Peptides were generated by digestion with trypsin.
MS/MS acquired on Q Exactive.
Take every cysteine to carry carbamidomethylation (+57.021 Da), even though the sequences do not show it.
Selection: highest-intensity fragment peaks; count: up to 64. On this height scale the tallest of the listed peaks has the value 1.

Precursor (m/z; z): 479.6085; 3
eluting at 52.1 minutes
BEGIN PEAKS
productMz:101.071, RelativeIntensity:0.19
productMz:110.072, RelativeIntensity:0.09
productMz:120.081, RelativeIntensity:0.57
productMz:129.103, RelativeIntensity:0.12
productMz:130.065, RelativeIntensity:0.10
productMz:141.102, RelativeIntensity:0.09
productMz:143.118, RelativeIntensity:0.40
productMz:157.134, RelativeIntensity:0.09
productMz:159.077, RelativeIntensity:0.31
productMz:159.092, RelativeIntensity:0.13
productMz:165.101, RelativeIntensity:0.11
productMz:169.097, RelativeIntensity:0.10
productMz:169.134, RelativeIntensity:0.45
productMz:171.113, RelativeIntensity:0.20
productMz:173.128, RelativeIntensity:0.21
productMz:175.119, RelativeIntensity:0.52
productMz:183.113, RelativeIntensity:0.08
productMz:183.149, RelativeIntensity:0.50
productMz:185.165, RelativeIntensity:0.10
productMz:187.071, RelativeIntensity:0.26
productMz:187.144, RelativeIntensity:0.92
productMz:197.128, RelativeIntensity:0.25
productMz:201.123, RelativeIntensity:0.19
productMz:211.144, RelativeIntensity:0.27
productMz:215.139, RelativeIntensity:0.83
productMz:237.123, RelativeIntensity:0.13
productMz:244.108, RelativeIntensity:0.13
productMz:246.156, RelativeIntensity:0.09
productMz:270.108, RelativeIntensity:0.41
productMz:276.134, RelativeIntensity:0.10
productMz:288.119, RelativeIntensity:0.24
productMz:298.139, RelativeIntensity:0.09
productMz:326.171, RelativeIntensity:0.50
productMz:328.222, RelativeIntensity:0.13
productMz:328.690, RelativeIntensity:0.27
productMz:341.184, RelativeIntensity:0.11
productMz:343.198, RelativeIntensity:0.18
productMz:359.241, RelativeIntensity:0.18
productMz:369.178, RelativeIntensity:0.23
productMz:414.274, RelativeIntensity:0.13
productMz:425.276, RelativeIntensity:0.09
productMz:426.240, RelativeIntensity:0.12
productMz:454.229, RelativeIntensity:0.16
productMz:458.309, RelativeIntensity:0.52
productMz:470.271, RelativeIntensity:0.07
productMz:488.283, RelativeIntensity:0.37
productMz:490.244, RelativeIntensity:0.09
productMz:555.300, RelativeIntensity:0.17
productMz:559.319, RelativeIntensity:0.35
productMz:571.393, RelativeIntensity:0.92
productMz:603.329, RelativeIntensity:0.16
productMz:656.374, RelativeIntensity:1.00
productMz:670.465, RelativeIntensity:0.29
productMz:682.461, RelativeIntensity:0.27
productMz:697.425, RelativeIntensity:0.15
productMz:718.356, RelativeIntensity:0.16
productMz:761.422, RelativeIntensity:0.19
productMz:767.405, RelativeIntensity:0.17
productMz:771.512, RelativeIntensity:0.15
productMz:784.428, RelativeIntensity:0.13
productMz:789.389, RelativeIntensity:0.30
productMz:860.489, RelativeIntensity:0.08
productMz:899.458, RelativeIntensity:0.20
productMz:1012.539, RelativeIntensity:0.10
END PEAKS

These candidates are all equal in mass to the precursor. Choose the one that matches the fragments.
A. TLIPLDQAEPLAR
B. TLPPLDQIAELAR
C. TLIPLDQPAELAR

TLIPLDQPAELAR (C).

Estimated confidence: almost certain, 99%
Peak identities:
  656.37 y6
  187.14 a2
  215.14 b2
  175.12 y1
  326.17 int PLD
  488.28 y4
  559.32 y5
  328.69 y6++
  197.13 b2-H2O
  899.46 y8
  101.07 imm. Q
  359.24 y3
  555.30 y10++
  767.41 y7-NH3
  603.33 y11-NH3++
  454.23 int PLDQ
  784.43 y7
  328.22 b3
  1012.54 y9
  246.16 y2
  425.28 b4
  298.14 int PAE
  860.49 b8-H2O
  470.27 y4-H2O
Probably co-isolated: DATVIGLIR (2+), giving b2 187.07, b3 288.12, y4 458.31, y5 571.39, y6 670.47, y7 771.51